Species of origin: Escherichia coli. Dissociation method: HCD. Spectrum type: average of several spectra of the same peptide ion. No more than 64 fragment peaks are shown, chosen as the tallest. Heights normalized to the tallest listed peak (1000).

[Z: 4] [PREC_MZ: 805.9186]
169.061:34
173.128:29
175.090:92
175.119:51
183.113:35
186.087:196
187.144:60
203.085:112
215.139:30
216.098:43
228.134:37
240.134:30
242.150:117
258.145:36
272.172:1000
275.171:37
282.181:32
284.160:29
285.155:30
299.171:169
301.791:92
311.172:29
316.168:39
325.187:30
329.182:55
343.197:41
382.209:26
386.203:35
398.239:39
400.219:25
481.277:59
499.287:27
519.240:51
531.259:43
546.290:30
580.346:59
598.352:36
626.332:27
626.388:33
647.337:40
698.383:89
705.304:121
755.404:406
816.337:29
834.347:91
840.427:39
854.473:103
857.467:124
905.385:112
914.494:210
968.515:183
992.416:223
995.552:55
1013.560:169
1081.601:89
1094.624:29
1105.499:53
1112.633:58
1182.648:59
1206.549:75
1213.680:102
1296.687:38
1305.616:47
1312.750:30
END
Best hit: YADVN(deam)GFLDPVDFRGQLVTVVGPITGAVDGK (high)
PTMs: deamidation on N5 | Formula: C146H226N36O46 | Share of listed intensity explained: 16% | Bond coverage: 8 of 30 | Order not shown by the fragments: Y1-L17, P23-I24, G26-K31
Fragment matches: 400.219 (y4-H2O); 546.290 (y6); 647.337 (y7); 857.467 (y9); 914.494 (y10); 995.552 (y11-H2O); 1013.560 (y11); 1094.624 (y12-H2O); 1112.633 (y12); 1213.680 (y13); 1312.750 (y14)